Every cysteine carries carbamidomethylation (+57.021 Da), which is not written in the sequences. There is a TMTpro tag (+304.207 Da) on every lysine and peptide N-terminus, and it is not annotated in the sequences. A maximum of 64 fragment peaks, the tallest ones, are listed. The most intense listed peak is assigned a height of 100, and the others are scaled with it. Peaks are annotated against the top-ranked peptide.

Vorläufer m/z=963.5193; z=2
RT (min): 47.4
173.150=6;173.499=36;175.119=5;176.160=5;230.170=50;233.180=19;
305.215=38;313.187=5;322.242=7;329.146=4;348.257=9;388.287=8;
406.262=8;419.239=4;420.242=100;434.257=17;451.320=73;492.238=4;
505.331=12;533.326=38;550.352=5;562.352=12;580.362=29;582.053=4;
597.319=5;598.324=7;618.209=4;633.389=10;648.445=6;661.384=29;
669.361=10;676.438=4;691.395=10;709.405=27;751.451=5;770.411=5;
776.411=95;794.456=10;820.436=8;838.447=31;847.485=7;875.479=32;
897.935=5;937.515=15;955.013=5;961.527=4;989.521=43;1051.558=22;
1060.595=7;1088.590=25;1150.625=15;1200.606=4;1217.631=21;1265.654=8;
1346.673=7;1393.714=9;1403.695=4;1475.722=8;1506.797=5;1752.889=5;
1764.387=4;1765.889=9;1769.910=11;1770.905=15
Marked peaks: 305.215 = cleaved tag, 313.187 = VNV internal, 329.146 = DVN internal, 420.242 = b(1), 451.320 = y(1), 505.331 = a(2), 533.326 = b(2), 562.352 = y(2)-H2O, 580.362 = y(2), 633.389 = a(3), 661.384 = b(3), 691.395 = y(3)-H2O, 709.405 = y(3), 776.411 = b(4), 820.436 = y(4)-H2O, 838.447 = y(4), 847.485 = a(5), 875.479 = b(5), 937.515 = y(5), 955.013 = precursor-NH3++, 961.527 = a(6), 989.521 = b(6), 1051.558 = y(6), 1060.595 = a(7), 1088.590 = b(7), 1150.625 = y(7), 1200.606 = b(8)-NH3, 1217.631 = b(8), 1265.654 = y(8), 1346.673 = b(9), 1393.714 = y(9), 1475.722 = b(10), 1506.797 = y(10)
Best candidate: DIQDVNVEEEK
How sure: 99%
Modified residues: only the fixed ones | Precursor mass error: +0.1 ppm | Matched intensity: 72% | Bond coverage: 10 of 10 | Protein match: Cytochrome b-245 chaperone 1 (Cybc1, Q6AYA6) | Precursor neutral mass: 1925.024 Da | Residues the ladder does not order: none

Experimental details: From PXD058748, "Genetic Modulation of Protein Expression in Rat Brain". Source organism: Rattus norvegicus. The enzyme used for digestion was trypsin. Mass spectrometer: Orbitrap Fusion. Fragmentation method: HCD.